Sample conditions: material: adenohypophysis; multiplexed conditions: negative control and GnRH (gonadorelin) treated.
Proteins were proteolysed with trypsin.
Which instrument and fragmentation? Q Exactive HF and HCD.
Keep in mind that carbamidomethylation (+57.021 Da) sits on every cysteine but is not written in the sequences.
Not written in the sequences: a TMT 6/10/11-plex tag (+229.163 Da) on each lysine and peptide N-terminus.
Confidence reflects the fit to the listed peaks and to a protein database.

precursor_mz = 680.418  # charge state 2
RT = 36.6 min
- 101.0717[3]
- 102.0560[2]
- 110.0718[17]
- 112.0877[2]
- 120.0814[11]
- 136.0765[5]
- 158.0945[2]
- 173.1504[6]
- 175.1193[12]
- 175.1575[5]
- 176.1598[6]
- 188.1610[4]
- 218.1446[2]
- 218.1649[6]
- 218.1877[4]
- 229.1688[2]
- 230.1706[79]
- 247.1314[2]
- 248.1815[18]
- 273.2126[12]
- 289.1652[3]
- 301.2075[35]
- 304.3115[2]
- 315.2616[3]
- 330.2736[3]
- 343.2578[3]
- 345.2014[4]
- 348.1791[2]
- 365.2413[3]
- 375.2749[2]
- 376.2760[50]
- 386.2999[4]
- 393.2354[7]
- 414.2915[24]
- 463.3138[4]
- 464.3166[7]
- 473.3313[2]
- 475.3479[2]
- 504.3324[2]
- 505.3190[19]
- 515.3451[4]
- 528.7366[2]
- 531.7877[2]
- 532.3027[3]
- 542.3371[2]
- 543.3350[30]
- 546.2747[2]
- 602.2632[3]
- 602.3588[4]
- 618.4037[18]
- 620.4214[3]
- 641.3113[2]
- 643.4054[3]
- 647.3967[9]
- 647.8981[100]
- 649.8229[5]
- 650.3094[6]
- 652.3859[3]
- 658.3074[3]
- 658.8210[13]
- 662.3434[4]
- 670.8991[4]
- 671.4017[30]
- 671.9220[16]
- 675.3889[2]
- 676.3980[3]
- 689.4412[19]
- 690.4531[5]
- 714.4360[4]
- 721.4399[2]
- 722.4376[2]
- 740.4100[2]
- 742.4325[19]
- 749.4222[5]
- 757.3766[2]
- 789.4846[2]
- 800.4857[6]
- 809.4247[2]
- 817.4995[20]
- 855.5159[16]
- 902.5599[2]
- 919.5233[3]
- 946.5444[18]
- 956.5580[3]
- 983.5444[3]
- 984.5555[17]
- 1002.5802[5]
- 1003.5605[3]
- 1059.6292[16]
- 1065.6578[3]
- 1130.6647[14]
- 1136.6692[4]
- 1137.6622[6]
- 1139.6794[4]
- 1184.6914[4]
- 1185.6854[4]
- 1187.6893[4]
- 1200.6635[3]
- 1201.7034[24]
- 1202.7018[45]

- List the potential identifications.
  ALEQALEK
Posterior probability: 0.99
Not ruled out: n/a

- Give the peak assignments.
  y1 +K at 376.28 | y2 +E at 505.32 | y3 +L at 618.40 | y4 +A at 689.44 | y5 +Q at 817.50 | y6 +E at 946.54 | y7 +L at 1059.63 | b1 +A at 301.21 | b2 +L at 414.29 | b3 +E at 543.34 | b5 +QA at 742.43 | b6 +L at 855.52 | b7 +E at 984.56 | a1 at 273.21 | a2 at 386.30 | a3 at 515.35 | a5 at 714.44 | a7 at 956.56 | Q immonium at 101.07 | E immonium at 102.06 | cleaved tag at 230.17